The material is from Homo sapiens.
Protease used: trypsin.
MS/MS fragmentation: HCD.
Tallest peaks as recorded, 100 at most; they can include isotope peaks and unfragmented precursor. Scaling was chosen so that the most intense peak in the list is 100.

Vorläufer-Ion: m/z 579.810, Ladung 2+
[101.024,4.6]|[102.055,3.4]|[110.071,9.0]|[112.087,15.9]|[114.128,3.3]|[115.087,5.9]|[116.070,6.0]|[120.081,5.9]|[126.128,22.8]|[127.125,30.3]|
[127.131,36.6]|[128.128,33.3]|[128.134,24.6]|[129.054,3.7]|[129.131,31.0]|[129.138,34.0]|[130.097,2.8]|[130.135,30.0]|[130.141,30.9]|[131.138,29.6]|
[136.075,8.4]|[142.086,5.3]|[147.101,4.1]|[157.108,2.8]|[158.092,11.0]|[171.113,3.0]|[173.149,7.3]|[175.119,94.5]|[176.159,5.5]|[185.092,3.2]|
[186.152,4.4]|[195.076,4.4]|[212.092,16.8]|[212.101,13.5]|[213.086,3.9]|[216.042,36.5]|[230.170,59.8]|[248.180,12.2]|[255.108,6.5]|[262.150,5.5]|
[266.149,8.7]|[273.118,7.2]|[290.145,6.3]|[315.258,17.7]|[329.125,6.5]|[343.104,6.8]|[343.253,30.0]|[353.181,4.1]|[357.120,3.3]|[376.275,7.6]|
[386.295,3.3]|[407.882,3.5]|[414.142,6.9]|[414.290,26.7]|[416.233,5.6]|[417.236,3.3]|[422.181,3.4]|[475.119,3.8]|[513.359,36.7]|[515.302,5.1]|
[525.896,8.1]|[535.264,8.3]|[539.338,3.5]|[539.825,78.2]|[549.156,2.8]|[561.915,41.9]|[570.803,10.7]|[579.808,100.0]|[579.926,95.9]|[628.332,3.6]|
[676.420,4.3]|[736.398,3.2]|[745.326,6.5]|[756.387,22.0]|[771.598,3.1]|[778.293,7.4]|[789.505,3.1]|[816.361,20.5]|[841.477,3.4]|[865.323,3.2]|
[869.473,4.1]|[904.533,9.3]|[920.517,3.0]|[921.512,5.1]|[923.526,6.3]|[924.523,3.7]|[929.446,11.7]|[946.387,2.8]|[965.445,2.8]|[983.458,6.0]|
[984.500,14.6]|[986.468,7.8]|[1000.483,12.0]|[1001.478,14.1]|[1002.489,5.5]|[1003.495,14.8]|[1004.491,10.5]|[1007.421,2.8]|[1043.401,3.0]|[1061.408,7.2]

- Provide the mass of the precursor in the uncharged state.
  1157.605 Da, found by subtracting 1.00728 from the m/z and multiplying the difference by 2.

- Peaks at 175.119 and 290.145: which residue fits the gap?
  The interval measures 115.026 and matches aspartate (D), residue mass 115.027.

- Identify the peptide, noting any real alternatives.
  (+229.16)-LAVY(+79.97)IDR
Confidence: confident
Not ruled out: none close

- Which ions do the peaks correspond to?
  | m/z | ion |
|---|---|
| 112.087 | immonium R-NH3 |
| 126.128 | reporter ion |
| 127.125 | reporter ion |
| 127.131 | reporter ion |
| 128.128 | reporter ion |
| 128.134 | reporter ion |
| 129.131 | reporter ion |
| 129.138 | reporter ion |
| 130.135 | reporter ion |
| 130.141 | reporter ion |
| 131.138 | reporter ion |
| 136.075 | immonium Y |
| 157.108 | y(1)-H2O |
| 158.092 | y(1)-NH3 |
| 175.119 | y(1) |
| 216.042 | immonium Y(ph) |
| 230.170 | whole tag |
| 273.118 | y(2)-NH3 |
| 290.145 | y(2) |
| 315.258 | a(1) |
| 343.253 | b(1) |
| 386.295 | a(2) |
| 414.142 | internal AVY(+79.97) |
| 414.290 | b(2) |
| 513.359 | b(3) |
| 570.803 | prec-H2O(2+) |
| 579.808 | prec(2+) |
| 745.326 | y(5) |
| 756.387 | b(4) |
| 816.361 | y(6) |
| 841.477 | a(5) |
| 869.473 | b(5) |
| 984.500 | b(6) |

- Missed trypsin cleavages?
  No.

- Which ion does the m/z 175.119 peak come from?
  Ion y(1) is the peak at m/z 175.119: the last residue (R), charge 1+.